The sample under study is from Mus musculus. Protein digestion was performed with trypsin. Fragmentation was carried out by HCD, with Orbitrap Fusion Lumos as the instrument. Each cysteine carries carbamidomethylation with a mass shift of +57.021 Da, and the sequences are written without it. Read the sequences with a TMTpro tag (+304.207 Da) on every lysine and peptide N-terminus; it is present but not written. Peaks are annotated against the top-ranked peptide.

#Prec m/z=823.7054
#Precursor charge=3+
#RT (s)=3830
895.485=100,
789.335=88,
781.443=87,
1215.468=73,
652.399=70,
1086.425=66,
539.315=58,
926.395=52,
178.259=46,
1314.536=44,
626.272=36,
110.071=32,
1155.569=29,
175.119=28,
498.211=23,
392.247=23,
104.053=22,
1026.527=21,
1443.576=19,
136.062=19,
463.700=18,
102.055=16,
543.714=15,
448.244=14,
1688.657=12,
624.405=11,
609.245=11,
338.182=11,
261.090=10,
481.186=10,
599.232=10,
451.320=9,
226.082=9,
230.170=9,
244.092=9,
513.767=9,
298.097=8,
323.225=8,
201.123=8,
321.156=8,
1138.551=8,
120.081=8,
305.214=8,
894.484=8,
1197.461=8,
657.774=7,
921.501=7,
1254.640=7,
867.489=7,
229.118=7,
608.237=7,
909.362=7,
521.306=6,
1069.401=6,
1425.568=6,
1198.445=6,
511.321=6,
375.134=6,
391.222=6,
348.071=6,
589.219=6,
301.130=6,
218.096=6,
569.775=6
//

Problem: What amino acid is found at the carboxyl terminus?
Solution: Arginine, written R.

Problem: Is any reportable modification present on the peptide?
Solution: None to report.

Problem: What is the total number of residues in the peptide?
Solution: 16 residues in total.

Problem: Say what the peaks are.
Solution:
- 175.119: y1
- 338.182: y2
- 498.211: y3
- 626.272: y4
- 789.335: y5
- 926.395: y6
- 463.700: y6^2
- 1086.425: y7
- 543.714: y7^2
- 1215.468: y8
- 608.237: y8^2
- 1314.536: y9
- 657.774: y9^2
- 1443.576: y10
- 1688.657: y12
- 909.362: y13^2
- 392.247: b1
- 539.315: b2
- 652.399: b3
- 781.443: b4
- 895.485: b5
- 1026.527: b6
- 1155.569: b7
- 1254.640: b8
- 321.156: y2-NH3
- 481.186: y3-NH3
- 609.245: y4-NH3
- 1069.401: y7-NH3
- 1197.461: y8-H2O
- 1198.445: y8-NH3
- 599.232: y8-H2O^2
- 1425.568: y10-H2O
- 521.306: b2-H2O
- 1138.551: b7-NH3
- 511.321: a2
- 624.405: a3
- 867.489: a5
- 201.123: internal EV-CO
- 226.082: internal EN-H2O
- 229.118: internal EV
- 244.092: internal EN
- 261.090: internal ME
- 298.097: internal CH
- 301.130: internal HY
- 375.134: internal ENM
- 589.219: internal CHYQ
- 102.055: imm. E
- 104.053: imm. M
- 110.071: imm. H
- 120.081: imm. F
- 305.214: cleaved tag

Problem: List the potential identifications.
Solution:
1) SFLENMEVECHYQCYR (99%)

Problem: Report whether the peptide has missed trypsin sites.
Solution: None present.

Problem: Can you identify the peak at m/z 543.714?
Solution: m/z 543.714 is due to y7^2, that is, the last 7 residues (CHYQCYR), charge 2+.